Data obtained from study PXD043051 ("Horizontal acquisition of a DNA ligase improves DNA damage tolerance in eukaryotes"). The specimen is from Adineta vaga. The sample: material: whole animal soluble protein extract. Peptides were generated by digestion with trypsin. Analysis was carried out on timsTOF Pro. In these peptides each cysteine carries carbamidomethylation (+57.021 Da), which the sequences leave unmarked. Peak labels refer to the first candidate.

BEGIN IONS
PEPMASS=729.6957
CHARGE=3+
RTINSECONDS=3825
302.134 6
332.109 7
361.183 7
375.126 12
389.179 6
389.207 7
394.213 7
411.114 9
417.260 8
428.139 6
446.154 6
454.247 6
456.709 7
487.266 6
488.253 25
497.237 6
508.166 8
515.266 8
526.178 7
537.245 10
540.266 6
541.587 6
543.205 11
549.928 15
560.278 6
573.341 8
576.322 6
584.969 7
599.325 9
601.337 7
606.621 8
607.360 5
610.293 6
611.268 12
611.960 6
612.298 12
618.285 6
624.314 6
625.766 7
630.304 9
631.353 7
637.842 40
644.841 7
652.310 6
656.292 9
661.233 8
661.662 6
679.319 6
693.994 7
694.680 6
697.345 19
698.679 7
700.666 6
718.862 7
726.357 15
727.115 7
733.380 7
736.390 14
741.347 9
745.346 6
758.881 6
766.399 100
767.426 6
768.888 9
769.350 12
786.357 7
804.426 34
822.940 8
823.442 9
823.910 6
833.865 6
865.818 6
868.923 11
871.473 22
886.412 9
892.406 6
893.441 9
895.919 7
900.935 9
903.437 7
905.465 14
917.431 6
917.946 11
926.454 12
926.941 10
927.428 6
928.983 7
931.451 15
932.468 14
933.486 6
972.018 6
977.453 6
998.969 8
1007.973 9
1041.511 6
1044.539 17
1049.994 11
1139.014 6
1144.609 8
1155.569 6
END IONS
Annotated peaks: 417.260 (y3), 631.353 (y5), 931.451 (y8), 1044.539 (y9), 766.399 (y14 2+), 822.940 (y15 2+), 871.473 (y16 2+), 972.018 (y18 2+), 332.109 (b3), 446.154 (b4), 543.205 (b5), 656.292 (b6), 515.266 (y4-NH3), 428.139 (b4-H2O), 526.178 (b5-NH3), 488.253 (PSGFV internal), 601.337 (PSGFVI internal), 823.442 (y15 2+ isotope)
Top hit: DESNPIPSGFVIANDVDNKR
ID confidence: 90%
Elemental formula: C93H147N27O34
Error: +2.2 ppm
Bond coverage: 9 of 19
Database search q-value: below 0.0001
Stretches of unproven order: D1-E2, P7-V11, A13-D15, V16-D17, N18-R20